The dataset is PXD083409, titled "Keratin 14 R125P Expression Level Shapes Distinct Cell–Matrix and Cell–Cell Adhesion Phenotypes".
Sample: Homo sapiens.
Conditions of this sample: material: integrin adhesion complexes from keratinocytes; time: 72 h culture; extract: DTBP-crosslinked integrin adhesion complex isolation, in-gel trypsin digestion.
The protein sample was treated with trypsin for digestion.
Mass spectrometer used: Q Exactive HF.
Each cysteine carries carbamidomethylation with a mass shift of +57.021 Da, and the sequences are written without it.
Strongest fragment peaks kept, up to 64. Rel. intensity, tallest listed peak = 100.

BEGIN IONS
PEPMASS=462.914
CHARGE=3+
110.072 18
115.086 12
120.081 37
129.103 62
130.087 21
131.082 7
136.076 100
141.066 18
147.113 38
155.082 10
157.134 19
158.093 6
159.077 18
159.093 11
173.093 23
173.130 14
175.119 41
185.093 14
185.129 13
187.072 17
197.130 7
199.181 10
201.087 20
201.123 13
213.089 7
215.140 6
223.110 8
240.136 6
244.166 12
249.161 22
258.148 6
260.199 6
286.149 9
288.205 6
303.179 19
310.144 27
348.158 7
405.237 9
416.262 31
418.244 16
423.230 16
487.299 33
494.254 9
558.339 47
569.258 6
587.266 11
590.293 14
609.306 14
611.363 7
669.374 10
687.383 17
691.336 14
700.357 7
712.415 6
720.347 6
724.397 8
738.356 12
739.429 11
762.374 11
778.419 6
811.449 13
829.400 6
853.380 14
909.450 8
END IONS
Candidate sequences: {"AKQ(deam)EELEAALQR": "70%"}
Neutral mass: 1385.720 Da
Fragment assignments:
175.119	y1
303.179	y2
416.262	y3
487.299	y4
558.339	y5
687.383	y6
587.266	b5
700.357	b6
829.400	b7
158.093	y1-NH3
286.149	y2-NH3
669.374	y6-H2O
569.258	b5-H2O